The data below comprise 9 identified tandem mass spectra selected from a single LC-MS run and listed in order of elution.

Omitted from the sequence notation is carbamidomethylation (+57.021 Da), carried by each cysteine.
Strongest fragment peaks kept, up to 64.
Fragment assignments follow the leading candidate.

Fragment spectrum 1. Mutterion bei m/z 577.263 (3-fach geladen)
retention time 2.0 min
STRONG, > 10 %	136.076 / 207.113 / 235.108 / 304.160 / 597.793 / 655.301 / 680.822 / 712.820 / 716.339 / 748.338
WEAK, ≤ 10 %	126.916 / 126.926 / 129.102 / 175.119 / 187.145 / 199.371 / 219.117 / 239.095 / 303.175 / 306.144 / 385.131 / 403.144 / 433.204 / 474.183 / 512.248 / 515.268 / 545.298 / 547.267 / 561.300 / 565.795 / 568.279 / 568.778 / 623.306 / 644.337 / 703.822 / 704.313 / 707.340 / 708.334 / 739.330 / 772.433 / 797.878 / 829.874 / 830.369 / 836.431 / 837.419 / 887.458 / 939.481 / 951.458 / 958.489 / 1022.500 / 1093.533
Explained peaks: immonium Y 136.076, y1 175.119, a2 207.113, b2 235.108, y2 304.160, b3 306.144, int ADDT 403.144, y3 433.204, y9-CH4SO++ 515.268, y9++ 547.267, y4 561.300, y10-CH4SO++ 565.795, y10++ 597.793, y11-CH4SO++ 623.306, y5-CH4SO 644.337, y11++ 655.301, y12-CH4SO++ 680.822, y12-H2O++ 703.822, y12-NH3++ 704.313, y5 708.334, y12++ 712.820, y13-CH4SO++ 716.339, y13-H2O++ 739.330, y13++ 748.338, y6-CH4SO 772.433, y14++ 829.874, y14++ iso1 830.369, y6 836.431, y7-CH4SO 887.458, y7 951.458, y8 1022.500, y9 1093.533
Hits:
- AYADDTAADKM[+15.9949]KEER - 99%
Modified residues: oxidation on M11
Calculated monoisotopic mass: 1728.7625 Da

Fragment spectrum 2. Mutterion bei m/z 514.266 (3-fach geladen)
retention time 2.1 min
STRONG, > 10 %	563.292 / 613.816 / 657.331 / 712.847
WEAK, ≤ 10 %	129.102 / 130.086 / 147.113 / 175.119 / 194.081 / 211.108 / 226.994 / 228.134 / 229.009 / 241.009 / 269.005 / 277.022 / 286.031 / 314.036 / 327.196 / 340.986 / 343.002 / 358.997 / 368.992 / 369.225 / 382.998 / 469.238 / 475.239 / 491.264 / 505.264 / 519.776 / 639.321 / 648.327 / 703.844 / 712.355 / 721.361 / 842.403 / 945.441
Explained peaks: y1 175.119, b2-NH3 211.108, b2 228.134, y5++ 327.196, y3 369.225, y8++ 491.264, y9++ 519.776, y10++ 563.292, y11++ 613.816, y12-H2O++ 648.327, y12++ 657.331, y13-H2O++ 712.355, y13-NH3++ 712.847, y13++ 721.361
Hits:
- VQSTSGAQEQRPPR - 99%
Modified residues: none
Calculated monoisotopic mass: 1539.7754 Da

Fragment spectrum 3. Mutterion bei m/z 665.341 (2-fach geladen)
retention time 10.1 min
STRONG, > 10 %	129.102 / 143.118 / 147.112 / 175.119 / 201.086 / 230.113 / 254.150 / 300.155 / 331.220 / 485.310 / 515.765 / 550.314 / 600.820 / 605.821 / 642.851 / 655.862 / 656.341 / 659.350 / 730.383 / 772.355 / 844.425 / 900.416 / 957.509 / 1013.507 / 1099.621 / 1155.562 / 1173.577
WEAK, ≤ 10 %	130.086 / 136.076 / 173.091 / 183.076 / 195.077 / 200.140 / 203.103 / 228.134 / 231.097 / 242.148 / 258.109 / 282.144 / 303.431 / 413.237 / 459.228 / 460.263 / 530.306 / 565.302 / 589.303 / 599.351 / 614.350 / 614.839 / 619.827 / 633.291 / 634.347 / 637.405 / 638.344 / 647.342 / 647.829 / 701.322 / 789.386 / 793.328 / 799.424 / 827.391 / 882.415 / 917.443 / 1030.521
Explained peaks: a2 173.091, y1 175.119, b2-H2O 183.076, b2 201.086, int LQ 242.148, b3-H2O 282.144, b3 300.155, y2 331.220, b4 413.237, y7++ 459.228, y3 460.263, y8++ 515.765, y9++ 565.302, y4 589.303, y10++ 600.820, parent-H2O++ 656.341, y5-NH3 701.322, y6-NH3 772.355, y6 789.386, y7-NH3 900.416, y7 917.443, y8-NH3 1013.507, y8 1030.521, b10 1155.562
Hits:
- EAVLQAEEERR - 99%
Modified residues: none
Calculated monoisotopic mass: 1328.6684 Da

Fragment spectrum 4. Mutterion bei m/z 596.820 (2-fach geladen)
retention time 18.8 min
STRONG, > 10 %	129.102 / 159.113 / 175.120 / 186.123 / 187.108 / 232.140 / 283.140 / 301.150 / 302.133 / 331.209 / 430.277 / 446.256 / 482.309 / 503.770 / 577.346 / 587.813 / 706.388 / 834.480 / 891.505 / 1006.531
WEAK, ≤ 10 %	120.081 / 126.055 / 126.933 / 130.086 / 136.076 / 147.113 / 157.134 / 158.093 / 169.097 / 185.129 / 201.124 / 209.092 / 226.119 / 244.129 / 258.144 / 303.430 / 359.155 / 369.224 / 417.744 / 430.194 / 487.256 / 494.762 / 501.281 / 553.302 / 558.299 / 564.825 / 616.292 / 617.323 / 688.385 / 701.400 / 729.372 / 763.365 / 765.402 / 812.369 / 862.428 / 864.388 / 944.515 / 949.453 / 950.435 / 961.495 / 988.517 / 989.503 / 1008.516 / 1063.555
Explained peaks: immonium F 120.081, y1-NH3 158.093, a2 159.113, b2-H2O 169.097, y1 175.120, int GK 186.123, b2 187.108, y2 232.140, b5++ 244.129, int KE 258.144, int DGK 301.150, b3 302.133, y3 331.209, b4 359.155, y7++ 417.744, int DGKE 430.194, y4 430.277, y8++ 446.256, b5 487.256, y9-H2O++ 494.762, y9++ 503.770, y10++ 553.302, y5 577.346, parent-H2O++ 587.813, b6 616.292, y6-H2O 688.385, y6 706.388, b7 763.365, y7 834.480, b8 862.428, y8 891.505, b9 961.495, y9-H2O 988.517, y9-NH3 989.503, y9 1006.531
Hits:
- SVDGKEFVVGR - 99%
Modified residues: none
Calculated monoisotopic mass: 1191.6248 Da

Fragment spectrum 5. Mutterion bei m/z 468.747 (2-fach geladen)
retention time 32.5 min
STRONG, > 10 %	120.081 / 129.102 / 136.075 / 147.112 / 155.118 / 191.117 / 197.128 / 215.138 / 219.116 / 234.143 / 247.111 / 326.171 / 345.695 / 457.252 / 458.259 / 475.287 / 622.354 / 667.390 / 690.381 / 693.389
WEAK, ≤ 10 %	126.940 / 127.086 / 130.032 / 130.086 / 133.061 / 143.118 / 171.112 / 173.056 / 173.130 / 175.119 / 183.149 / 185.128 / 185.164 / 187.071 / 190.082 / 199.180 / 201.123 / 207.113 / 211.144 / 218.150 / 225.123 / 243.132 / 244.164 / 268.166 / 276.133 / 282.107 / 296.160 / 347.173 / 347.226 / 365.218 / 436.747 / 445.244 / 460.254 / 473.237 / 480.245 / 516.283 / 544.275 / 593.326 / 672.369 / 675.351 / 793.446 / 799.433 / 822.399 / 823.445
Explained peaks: immonium F 120.081, y1-H2O 129.102, y1-NH3 130.086, y1 147.112, int PL-CO 183.149, int VP 197.128, y2-NH3 201.123, int PL 211.144, y2 218.150, a2 219.116, b2 247.111, int PLD 326.171, y6++ 345.695, y3 365.218, parent-CH4SO++ 436.747, b4 457.252, int PLDF 473.237, y4 480.245, int PLDFA 544.275, y5 593.326, y6-H2O 672.369, y6 690.381
Hits:
- M[+15.9949]VPLDFAK - 99%
Modified residues: oxidation on M1
Calculated monoisotopic mass: 935.4786 Da

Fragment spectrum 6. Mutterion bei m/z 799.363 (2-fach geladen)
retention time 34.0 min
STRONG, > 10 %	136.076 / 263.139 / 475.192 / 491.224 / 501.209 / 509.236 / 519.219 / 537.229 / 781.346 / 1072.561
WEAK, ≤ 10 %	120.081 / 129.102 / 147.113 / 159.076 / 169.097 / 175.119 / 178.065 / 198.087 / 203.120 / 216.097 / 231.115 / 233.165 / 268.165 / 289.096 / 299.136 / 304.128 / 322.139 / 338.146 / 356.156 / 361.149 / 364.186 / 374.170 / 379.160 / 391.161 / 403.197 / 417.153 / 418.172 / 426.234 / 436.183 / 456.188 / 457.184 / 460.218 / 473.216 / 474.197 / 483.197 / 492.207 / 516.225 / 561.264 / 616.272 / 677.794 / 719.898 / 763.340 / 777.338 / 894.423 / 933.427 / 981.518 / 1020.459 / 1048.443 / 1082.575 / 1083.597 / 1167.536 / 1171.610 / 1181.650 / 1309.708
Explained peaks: immonium F 120.081, y1 175.119, a2 203.120, b2 231.115, y5 561.264, y7 777.338, y9 933.427, y10 1020.459, y11 1167.536
Hits:
- MVAEFSGVTDADAER - 90%
Modified residues: none
Calculated monoisotopic mass: 1596.7090 Da

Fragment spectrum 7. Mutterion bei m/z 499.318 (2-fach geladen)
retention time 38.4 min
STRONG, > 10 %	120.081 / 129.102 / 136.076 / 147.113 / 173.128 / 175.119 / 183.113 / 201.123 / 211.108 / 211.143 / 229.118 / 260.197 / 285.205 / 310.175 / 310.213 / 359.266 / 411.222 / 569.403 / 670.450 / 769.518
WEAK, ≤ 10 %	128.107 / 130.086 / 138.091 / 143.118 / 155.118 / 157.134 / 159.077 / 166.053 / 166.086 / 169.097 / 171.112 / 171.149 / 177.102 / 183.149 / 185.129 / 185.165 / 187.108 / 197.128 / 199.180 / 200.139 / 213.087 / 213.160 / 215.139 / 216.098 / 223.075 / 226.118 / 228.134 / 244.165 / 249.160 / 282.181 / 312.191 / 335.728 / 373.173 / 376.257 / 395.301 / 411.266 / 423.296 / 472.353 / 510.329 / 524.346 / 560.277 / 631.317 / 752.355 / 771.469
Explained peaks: y1-H2O 129.102, y1-NH3 130.086, y1 147.113, int PL-CO 183.149, int LV-CO 185.165, a2 201.123, b2-H2O 211.108, int PL 211.143, int LV 213.160, b2 229.118, y2 260.197, y5++ 285.205, b3-H2O 310.175, int PLV 310.213, int TPL 312.191, y6++ 335.728, y3 359.266, y7-H2O++ 376.257, b4-H2O 411.222, int PLVI 423.296, y4 472.353, y5 569.403, y6 670.450, y7 769.518
Hits:
- EVVTPLVIK - 99%
Modified residues: none
Calculated monoisotopic mass: 996.6219 Da

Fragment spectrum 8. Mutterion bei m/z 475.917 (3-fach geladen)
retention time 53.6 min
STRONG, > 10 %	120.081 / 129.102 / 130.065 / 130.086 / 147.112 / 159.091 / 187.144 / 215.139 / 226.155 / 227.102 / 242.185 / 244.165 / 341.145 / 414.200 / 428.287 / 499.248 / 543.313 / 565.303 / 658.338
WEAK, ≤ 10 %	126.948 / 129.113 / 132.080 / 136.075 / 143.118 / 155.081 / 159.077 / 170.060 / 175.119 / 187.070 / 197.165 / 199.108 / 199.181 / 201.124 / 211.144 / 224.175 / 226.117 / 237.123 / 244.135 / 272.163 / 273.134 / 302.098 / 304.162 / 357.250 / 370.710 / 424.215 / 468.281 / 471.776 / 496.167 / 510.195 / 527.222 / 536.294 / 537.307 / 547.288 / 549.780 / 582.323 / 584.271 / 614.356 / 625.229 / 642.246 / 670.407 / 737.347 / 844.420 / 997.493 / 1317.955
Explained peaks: y1-H2O 129.102, y1-NH3 130.086, y1 147.112, int DA-CO 159.077, immonium W 159.091, int DA 187.070, int PE-CO 199.108, int LP 211.144, b2-H2O 224.175, y2-H2O 226.155, int PE 227.102, b2 242.185, y2 244.165, y5++ 272.163, int DDA 302.098, int PEN 341.145, y3 357.250, y7-NH3++ 414.200, y4 428.287, b4 468.281, int PENW 527.222, y5 543.313, b5-NH3 565.303, b5 582.323, y10-NH3++ 584.271, y6 658.338, y7 844.420
Hits:
- KLPENWDDALPK - 99%
Modified residues: none
Calculated monoisotopic mass: 1424.7300 Da

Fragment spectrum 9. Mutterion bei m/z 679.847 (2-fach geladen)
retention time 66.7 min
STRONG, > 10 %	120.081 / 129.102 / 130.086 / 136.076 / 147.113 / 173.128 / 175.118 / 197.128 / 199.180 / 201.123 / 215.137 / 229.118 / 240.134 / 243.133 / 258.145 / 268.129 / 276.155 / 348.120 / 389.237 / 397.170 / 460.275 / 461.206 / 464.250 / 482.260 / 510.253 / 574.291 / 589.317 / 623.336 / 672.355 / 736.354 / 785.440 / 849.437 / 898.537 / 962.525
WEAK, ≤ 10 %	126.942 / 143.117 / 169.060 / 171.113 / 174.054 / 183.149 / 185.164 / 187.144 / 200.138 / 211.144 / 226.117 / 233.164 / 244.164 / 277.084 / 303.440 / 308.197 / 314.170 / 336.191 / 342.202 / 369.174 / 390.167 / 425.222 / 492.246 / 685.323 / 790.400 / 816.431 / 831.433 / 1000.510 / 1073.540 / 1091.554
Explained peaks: y1-H2O 129.102, y1-NH3 130.086, y1 147.113, b2 169.060, int VE-CO 201.123, int EL-CO 215.137, int VE 229.118, a3 240.134, int EL 243.133, y2-H2O 258.145, b3 268.129, y2 276.155, int M[+15.9949]E 277.084, int EAI 314.170, int VEL 342.202, int M[+15.9949]EA 348.120, a4 369.174, y3 389.237, int IM[+15.9949]E 390.167, b4 397.170, y7++ 425.222, y4 460.275, int IM[+15.9949]EA 461.206, a5 482.260, b5-H2O 492.246, b5 510.253, y5 589.317, b6 623.336, y6-CH4SO 672.355, y6 736.354, y7-CH4SO 785.440, y7-H2O 831.433, y7 849.437, y8 962.525, y9 1091.554
Hits:
- [-17.0265]-QGVELIM[+15.9949]EAIEK - 99%
Modified residues: cyclisation to pyroglutamate on the N-terminus and oxidation on M7
Calculated monoisotopic mass: 1357.6799 Da

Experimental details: Protease: trypsin. For these spectra the fragmentation method was HCD.